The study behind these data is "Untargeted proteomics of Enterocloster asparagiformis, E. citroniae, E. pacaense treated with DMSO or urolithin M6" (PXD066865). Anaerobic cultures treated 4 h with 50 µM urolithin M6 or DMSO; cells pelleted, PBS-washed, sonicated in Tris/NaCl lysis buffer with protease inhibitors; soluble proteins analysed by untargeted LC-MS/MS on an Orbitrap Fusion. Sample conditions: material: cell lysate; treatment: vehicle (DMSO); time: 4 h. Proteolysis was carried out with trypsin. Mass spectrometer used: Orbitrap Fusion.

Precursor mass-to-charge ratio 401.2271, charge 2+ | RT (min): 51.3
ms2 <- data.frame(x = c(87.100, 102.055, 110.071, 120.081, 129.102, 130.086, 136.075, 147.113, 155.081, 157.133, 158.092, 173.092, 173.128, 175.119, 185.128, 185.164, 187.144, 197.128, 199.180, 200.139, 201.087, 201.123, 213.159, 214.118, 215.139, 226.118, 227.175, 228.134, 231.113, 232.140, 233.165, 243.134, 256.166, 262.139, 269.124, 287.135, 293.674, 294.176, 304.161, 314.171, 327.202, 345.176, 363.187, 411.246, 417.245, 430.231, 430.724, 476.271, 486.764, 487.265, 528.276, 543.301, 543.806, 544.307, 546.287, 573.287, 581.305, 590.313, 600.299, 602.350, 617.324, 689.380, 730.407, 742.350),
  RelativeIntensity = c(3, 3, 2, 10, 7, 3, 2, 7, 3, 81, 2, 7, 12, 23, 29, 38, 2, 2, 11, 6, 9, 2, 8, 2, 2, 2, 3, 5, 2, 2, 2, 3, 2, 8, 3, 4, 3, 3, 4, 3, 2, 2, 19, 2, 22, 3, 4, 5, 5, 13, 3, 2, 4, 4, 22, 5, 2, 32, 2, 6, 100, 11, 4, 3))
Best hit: ALAEIER
Assignment confidence: tentative
Alternatives: AIAELER - tentative
Leucine and isoleucine cannot be told apart here.
Measured neutral mass: 800.440 Da
Fragment annotation under the best match:
- 175.119: y1
- 304.161: y2
- 417.245: y3
- 546.287: y4
- 617.324: y5
- 730.407: y6
- 185.128: b2
- 256.166: b3
- 158.092: y1-NH3
- 287.135: y2-NH3
- 528.276: y4-H2O
- 600.299: y5-NH3
- 157.133: a2
- 173.092: internal-AE-CO
- 201.087: internal-AE
- 215.139: internal-EI-CO
- 243.134: internal-EI
- 314.171: internal-LAE
- 102.055: imm. E